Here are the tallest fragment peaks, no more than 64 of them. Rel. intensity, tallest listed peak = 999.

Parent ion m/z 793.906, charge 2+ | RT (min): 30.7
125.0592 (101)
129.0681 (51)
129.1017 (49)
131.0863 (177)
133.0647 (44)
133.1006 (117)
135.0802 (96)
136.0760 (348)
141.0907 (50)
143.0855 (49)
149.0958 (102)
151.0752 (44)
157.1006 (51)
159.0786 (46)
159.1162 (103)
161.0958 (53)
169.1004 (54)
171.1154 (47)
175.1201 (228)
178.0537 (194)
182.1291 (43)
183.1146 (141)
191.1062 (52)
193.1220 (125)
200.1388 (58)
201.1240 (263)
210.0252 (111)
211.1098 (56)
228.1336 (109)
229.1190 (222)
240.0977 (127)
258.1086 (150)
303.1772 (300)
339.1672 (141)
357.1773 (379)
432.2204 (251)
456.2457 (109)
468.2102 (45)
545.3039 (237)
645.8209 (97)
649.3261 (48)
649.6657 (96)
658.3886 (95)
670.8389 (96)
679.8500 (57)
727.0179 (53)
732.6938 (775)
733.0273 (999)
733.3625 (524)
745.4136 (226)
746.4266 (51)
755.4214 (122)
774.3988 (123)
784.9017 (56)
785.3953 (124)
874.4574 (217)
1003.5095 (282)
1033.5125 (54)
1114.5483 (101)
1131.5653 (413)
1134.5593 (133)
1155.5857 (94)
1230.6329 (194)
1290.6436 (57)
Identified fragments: 175.12: y_1, 200.14: internal QV-CO, 201.12: a_2, 211.11: b_2-H2O, 228.13: internal QV, 229.12: b_2, 240.10: internal EQ-H2O, 258.11: internal EQ, 303.18: y_2, 339.17: b_3-H2O, 357.18: b_3, 432.22: y_3, 456.25: b_4, 545.30: y_4, 658.39: y_5, 670.84: y_11-H2O^2, 679.85: y_11^2, 745.41: y_6, 784.90: precursor-H2O^2, 785.40: precursor-NH3^2, 874.46: y_7, 1003.51: y_8, 1114.55: y_9-NH3, 1131.57: y_9, 1155.59: b_10, 1230.63: y_10
Putative IDs:
* VEQVQEESLLEQR - 99%
Monoisotopic mass: 1585.7948 Da; Share of listed intensity explained: 46%; Cleavages seen: 11 of 12; Protein match: Uncharacterized protein (DDB_G0286133, Q54M88); Protein positions: 206-218

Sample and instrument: Biological source: Dictyostelium discoideum. Digest: trypsin. The fragmentation method was HCD, and the measurements were made on Q Exactive Plus.